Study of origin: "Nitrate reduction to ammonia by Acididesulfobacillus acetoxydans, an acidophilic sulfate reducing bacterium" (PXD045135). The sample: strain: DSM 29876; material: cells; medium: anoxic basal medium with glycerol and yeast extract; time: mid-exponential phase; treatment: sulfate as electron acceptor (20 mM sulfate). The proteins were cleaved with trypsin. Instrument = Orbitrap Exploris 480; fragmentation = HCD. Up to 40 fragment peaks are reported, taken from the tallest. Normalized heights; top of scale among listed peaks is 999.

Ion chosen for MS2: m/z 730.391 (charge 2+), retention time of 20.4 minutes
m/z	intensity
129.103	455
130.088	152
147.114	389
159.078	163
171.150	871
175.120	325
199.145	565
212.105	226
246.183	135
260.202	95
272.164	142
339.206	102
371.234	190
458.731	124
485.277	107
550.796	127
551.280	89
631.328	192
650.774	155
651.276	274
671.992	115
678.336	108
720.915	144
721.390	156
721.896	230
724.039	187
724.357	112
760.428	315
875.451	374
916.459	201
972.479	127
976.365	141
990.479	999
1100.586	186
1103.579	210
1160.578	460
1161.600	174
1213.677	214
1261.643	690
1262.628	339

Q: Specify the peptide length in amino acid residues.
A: The peptide has 14 residues.

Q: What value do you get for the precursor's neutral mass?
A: 1458.767 Da. Working: subtract the proton mass 1.00728 from the m/z, then multiply by 2.

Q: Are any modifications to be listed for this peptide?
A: None.

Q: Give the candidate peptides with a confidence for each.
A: VVTGLDDGTNVEIK
Est. probability: 0.99

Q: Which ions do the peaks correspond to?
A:
| m/z | ion |
|---|---|
| 147.114 | y1+ |
| 260.202 | y2+ |
| 760.428 | y7+ |
| 875.451 | y8+ |
| 990.479 | y9+ |
| 1103.579 | y10+ |
| 1160.578 | y11+ |
| 1261.643 | y12+ |
| 631.328 | y12++ |
| 199.145 | b2+ |
| 972.479 | b10+ |
| 129.103 | y1-H2O+ |
| 130.088 | y1-NH3+ |
| 371.234 | y3-H2O+ |
| 339.206 | b4-H2O+ |
| 171.150 | a2+ |
| 721.390 | prec-H2O++ |
| 159.078 | int. TG |
| 272.164 | int. TGL |
| 721.896 | prec-H2O++ 13C |